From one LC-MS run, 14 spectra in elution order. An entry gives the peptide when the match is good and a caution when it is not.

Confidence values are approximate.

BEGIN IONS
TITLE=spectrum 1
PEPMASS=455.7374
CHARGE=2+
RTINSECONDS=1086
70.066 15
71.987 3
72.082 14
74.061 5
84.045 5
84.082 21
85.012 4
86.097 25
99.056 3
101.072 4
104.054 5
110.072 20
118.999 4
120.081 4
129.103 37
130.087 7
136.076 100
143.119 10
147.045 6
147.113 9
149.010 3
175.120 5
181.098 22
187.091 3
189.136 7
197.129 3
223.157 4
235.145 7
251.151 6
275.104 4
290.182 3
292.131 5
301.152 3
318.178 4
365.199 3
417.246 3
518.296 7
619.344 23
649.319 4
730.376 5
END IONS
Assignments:
- y1, 175.120
- y2, 318.178
- y3, 417.246
- y4, 518.296
- y5, 619.344
- b2, 292.131
- y2-NH3, 301.152
- y6-NH3, 730.376
- y6-H2O 2+, 365.199
- b2-NH3, 275.104
- immonium V, 72.082
- immonium T, 74.061
- immonium Q-NH3, 84.045
- immonium Q, 101.072
- immonium Y, 136.076
First choice: YQTTVE(me)R
Conf.: 70%
Could also be: YQTTVER(me) 20%

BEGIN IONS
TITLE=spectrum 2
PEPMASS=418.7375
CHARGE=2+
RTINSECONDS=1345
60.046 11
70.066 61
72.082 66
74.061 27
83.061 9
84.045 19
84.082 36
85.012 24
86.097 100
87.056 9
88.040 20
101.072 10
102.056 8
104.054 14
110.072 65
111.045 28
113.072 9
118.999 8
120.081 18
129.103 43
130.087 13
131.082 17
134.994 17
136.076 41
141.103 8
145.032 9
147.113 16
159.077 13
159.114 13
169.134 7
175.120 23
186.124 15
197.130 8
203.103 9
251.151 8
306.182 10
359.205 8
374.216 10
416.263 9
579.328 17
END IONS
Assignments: nothing assigned
First choice: none found

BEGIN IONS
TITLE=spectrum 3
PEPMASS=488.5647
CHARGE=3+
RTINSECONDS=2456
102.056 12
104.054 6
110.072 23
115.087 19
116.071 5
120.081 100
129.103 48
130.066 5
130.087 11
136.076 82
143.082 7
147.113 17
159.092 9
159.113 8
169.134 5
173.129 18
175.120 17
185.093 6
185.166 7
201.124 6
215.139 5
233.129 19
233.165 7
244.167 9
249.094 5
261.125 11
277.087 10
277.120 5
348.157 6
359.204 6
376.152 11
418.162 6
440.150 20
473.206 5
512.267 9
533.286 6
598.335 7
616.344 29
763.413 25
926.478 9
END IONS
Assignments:
- y1, 147.113
- y2, 244.167
- y5, 616.344
- y6, 763.413
- y7, 926.478
- y8 2+, 512.267
- b2, 277.087
- b3, 440.150
- y1-H2O, 129.103
- y1-NH3, 130.087
- y5-H2O, 598.335
- b3-CH4SO, 376.152
- b4-CH4SO, 473.206
- a2, 249.094
- YP-CO internal, 233.129
- YP internal, 261.125
- FE internal, 277.120
- immonium E, 102.056
- immonium M, 104.054
- immonium F, 120.081
- immonium Y, 136.076
First choice: M(ox)EYPYFESRPK selected as M+1
Conf.: 99%

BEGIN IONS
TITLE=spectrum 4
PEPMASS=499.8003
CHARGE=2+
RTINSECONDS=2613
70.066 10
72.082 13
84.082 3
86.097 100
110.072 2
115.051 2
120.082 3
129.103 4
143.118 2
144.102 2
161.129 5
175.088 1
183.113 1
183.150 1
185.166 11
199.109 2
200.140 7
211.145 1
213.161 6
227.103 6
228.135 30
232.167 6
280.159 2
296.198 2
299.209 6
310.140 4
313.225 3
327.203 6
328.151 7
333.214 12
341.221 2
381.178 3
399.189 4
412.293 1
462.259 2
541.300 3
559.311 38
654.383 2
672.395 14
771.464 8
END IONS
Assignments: nothing assigned
First choice: no peptide assigned

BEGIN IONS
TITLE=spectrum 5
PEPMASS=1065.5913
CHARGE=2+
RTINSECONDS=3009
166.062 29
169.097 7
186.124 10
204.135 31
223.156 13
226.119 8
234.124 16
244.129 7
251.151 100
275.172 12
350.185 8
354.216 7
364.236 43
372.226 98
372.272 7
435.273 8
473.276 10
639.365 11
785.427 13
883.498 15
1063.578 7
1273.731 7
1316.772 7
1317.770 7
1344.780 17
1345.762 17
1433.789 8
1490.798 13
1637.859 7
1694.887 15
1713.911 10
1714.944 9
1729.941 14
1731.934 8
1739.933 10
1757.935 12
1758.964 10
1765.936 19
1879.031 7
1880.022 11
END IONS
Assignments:
- y2, 204.135
- y3, 275.172
- y4, 372.226
- y5, 473.276
- y8, 785.427
- y14, 1433.789
- y15, 1490.798
- y16, 1637.859
- y17, 1694.887
- y18, 1765.936
- y19, 1879.031
- b2, 251.151
- b3, 364.236
- b4, 435.273
- b6, 639.365
- b10, 1063.578
- b12, 1273.731
- b13, 1344.780
- b17, 1757.935
- y2-H2O, 186.124
- y4-H2O, 354.216
- b17-H2O, 1739.933
- a2, 223.156
- a13, 1316.772
- AP internal, 169.097
- PAG internal, 226.119
- a13 M+1, 1317.770
- y19 M+1, 1880.022
First choice: IHIAGFGPNRPIAPNTTPAGK selected as M+1
Conf.: 99%

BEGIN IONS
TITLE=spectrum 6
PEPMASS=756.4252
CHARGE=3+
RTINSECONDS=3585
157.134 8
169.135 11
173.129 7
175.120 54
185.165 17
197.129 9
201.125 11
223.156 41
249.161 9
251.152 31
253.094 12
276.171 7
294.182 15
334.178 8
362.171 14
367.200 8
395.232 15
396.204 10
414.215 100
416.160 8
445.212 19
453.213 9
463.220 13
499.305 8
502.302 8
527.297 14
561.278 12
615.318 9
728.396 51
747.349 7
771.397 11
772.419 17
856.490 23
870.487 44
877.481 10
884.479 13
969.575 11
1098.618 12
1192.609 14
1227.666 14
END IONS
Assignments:
- y1, 175.120
- y4, 502.302
- y6, 728.396
- y7, 856.490
- y8, 969.575
- y9, 1098.618
- y10, 1227.666
- y13 2+, 772.419
- y15 2+, 870.487
- b3, 414.215
- b4, 527.297
- b3-H2O, 396.204
- a2, 249.161
- a4, 499.305
- PV-CO internal, 169.135
- PV internal, 197.129
- LH-CO internal, 223.156
- LH internal, 251.152
First choice: YLHIPVSTKEEIKPELVDR selected as M+1
Conf.: 99%

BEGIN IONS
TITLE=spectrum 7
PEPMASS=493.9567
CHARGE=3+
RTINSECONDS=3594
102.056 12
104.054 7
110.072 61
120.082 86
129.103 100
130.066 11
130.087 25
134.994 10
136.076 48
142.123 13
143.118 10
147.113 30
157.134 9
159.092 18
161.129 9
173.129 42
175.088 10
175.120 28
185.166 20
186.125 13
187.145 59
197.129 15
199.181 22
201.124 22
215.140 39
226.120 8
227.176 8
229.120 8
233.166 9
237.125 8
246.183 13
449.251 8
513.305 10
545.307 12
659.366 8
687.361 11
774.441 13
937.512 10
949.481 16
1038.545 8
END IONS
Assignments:
- y1, 147.113
- y2, 246.183
- y7, 774.441
- y8, 937.512
- y9, 1038.545
- b2, 215.140
- y1-H2O, 129.103
- y1-NH3, 130.087
- b2-H2O, 197.129
- a2, 187.145
- immonium E, 102.056
- immonium Y, 136.076
First choice: ITLLTYGDKVEVK selected as M+1
Conf.: 99%

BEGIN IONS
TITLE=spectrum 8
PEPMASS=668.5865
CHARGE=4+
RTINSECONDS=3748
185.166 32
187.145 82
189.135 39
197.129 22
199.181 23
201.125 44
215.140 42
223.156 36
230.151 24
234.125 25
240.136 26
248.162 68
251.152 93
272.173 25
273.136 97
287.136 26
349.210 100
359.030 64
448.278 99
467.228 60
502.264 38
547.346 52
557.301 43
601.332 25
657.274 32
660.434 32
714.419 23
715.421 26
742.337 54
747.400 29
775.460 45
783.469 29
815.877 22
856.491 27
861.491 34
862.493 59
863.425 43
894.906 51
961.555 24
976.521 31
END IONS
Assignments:
- y2, 248.162
- y3, 349.210
- y4, 448.278
- y5, 547.346
- y6, 660.434
- y7, 775.460
- y2-H2O, 230.151
- a2, 273.136
First choice: NWLHLQDGSGSQDKNNTDLVVTTK selected as M+1
Conf.: 75%
Could also be: N(deam)WLHLQDGSGSQDKNNTDLVVTTK 10%; something unlisted 15%

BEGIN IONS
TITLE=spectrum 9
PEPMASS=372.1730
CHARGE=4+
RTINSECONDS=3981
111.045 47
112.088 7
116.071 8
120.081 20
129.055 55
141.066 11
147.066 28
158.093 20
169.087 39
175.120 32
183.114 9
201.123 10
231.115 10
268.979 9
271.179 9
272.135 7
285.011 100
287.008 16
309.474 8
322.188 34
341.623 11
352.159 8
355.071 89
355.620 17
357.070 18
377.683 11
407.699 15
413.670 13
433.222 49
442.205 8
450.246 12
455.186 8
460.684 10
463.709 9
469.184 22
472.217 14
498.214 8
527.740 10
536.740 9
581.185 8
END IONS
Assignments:
- y1, 175.120
- y2, 322.188
- y3, 450.246
- y8 2+, 536.740
- b5, 581.185
- y3-NH3, 433.222
- y8-H2O 2+, 527.740
- a2, 158.093
- immonium R-NH3, 112.088
- immonium F, 120.081
First choice: ANDLEEVQVQFR with a calcium ion in place of two protons (+37.947 Da); the site is not settled
Conf.: 40%
Could also be: something unlisted 60%

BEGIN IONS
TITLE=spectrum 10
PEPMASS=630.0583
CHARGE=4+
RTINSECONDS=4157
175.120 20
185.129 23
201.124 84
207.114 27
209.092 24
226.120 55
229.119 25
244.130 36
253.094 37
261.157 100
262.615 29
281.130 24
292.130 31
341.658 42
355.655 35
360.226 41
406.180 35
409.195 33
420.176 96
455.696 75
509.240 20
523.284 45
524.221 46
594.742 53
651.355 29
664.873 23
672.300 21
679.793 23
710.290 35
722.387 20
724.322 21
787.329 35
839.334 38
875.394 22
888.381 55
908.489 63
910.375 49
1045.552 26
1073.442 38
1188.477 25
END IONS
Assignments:
- y2, 261.157
- y3, 360.226
- y5, 651.355
- y8, 908.489
- y9, 1045.552
- y9 2+, 523.284
- y12 2+, 664.873
- y13 2+, 722.387
- b2, 253.094
- b3, 409.195
- b4, 524.221
- b4 2+, 262.615
- b5 2+, 355.655
- b6 2+, 420.176
- b7, 910.375
- b7 2+, 455.696
- b8, 1073.442
- b9, 1188.477
- b9 2+, 594.742
- b11 2+, 679.793
- y2-NH3, 244.130
- b15-NH3 2+, 875.394
- TV internal, 201.124
- DI internal, 229.119
- YQ internal, 292.130
First choice: DHRDWEAYDIGLHGTVYQVNK selected as M+1
Conf.: 99%

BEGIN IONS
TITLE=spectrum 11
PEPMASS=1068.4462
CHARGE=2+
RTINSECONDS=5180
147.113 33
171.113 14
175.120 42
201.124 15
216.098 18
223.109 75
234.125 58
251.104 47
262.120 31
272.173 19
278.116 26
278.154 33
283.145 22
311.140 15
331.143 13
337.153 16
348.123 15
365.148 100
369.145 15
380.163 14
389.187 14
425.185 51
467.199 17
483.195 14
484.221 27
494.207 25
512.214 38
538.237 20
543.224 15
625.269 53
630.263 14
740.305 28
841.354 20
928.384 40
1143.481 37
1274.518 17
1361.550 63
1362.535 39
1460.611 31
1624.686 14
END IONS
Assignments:
- y1, 147.113
- y2, 278.154
- y4, 538.237
- y5, 625.269
- y6, 740.305
- y7, 841.354
- y8, 928.384
- y10, 1143.481
- y11, 1274.518
- y12, 1361.550
- y13, 1460.611
- b2, 251.104
- b3, 365.148
- b4, 512.214
- y3-H2O, 389.187
- b3-NH3, 348.123
- b4-H2O, 494.207
- a2, 223.109
- a3, 337.153
- a4, 484.221
- SQ internal, 216.098
- NF-CO internal, 234.125
- NF internal, 262.120
- YN internal, 278.116
- FY-CO internal, 283.145
- FY internal, 311.140
- YNF internal, 425.185
First choice: SYNFYVSMSQSTDSMEMK selected as M+1
Conf.: 99%

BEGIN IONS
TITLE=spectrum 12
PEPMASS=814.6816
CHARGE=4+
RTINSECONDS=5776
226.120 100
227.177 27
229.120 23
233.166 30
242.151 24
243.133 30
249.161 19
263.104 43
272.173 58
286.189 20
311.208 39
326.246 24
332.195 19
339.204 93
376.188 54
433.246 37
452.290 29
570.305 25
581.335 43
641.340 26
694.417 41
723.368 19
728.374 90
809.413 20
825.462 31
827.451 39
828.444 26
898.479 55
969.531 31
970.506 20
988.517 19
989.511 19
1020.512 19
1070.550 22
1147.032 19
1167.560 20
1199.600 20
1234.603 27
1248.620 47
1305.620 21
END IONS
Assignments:
- y4, 332.195
- y5, 433.246
- y6, 570.305
- y7, 641.340
- y8, 728.374
- y9, 827.451
- y10, 898.479
- y11, 969.531
- y12, 1070.550
- y13, 1199.600
- y20 2+, 1020.512
- y22 2+, 1167.560
- b2, 227.177
- b5, 452.290
- PGA internal, 226.120
- GAL internal, 242.151
- LPGA internal, 339.204
- PGALIE internal, 581.335
First choice: LLPGALIELMYIQKNNQDETAAVSAHTGAGK selected as M+2
Conf.: 85%
Could also be: something unlisted 15%

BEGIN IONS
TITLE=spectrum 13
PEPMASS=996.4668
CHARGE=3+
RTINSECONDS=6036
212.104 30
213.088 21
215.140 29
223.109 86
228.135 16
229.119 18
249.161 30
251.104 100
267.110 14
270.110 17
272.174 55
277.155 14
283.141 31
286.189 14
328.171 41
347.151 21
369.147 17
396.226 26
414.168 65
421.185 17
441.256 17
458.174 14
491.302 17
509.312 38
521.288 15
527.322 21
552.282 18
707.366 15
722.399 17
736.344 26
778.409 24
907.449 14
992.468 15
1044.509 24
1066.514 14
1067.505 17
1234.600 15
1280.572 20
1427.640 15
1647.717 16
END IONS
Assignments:
- y5, 552.282
- y8, 992.468
- y12, 1280.572
- y13, 1427.640
- y15, 1647.717
- y20 2+, 1066.514
- b2, 251.104
- b3, 414.168
- a2, 223.109
- PVM internal, 328.171
- LPVM internal, 441.256
First choice: SYYLPVMLTGNVGYFGSGSHTW(ox)AGNYK selected as M+2
Conf.: 30%
Could also be: something unlisted 70%

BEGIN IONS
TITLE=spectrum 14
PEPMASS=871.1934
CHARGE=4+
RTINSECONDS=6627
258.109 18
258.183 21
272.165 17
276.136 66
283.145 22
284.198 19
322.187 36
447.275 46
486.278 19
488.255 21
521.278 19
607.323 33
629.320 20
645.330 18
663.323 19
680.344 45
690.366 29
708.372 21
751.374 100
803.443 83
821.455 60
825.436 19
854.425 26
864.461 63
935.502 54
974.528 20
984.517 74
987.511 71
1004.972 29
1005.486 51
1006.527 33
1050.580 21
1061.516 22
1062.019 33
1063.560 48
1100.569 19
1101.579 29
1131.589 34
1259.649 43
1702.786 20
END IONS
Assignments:
- y5, 680.344
- y6, 751.374
- y7, 864.461
- y8, 935.502
- y9, 1063.560
- y15 2+, 854.425
- y17 2+, 1004.972
- y18 2+, 1061.516
- b3, 322.187
- b6, 607.323
- b7, 708.372
- b8, 821.455
- b9, 984.517
- b10, 1131.589
- b11, 1259.649
- b7-H2O, 690.366
- b8-H2O, 803.443
- QE internal, 258.109
- FQ internal, 276.136
- y18 2+ M+1, 1062.019
First choice: AIHDGITIYFQVIWDDATDNKQAIATQEFR selected as M+2
Conf.: 99%

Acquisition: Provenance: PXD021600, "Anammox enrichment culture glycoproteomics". The study's record names Candidatus Kuenenia stuttgartensis and Candidatus Brocadia sapporoensis. Sample conditions: material: enrichment culture biomass. Protease: trypsin. Instrument and fragmentation method: Q Exactive, HCD.